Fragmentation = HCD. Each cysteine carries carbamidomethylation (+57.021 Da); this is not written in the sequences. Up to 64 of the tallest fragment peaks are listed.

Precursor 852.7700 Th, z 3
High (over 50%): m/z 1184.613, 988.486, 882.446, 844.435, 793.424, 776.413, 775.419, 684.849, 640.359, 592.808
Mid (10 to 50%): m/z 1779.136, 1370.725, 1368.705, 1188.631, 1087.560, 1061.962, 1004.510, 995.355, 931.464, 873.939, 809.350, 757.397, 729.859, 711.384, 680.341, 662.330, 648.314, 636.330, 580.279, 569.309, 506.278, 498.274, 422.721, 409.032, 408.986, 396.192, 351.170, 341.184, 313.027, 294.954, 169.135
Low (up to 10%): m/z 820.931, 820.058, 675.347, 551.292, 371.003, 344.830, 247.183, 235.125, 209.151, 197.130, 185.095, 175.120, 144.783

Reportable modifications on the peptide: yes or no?
No modifications to list.

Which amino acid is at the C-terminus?
R = arginine.

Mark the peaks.
175.120: y1 | 648.314: y6 | 844.435: y8 | 422.721: y8++ | 931.464: y9 | 988.486: y10 | 1087.560: y11 | 1184.613: y12 | 592.808: y12++ | 636.330: y13++ | 1368.705: y14 | 684.849: y14++ | 882.446: y19++ | 506.278: b5 | 680.341: b7 | 793.424: b8 | 1004.510: b11 | 551.292: b12++ | 873.939: y19-NH3++ | 662.330: b7-H2O | 775.419: b8-H2O | 169.135: int. PV-CO | 185.095: int. SP | 197.130: int. PV | 341.184: int. SPVG | 396.192: int. PGGPS

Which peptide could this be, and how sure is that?
ASPHLSSIPGGPSPSPVGSPVGSNQSR
Conf.: 0.99
Alternatives: none found

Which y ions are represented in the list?
y1, y6, y8, y9, y10, y11, y12, y13, y14 and y19.

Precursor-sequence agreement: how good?
The mass error is +6.0 ppm, as the calculated m/z is 852.7649.

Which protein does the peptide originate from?
AT-rich interactive domain-containing protein 1B (ARID1B, Q8NFD5), residues 794 to 820.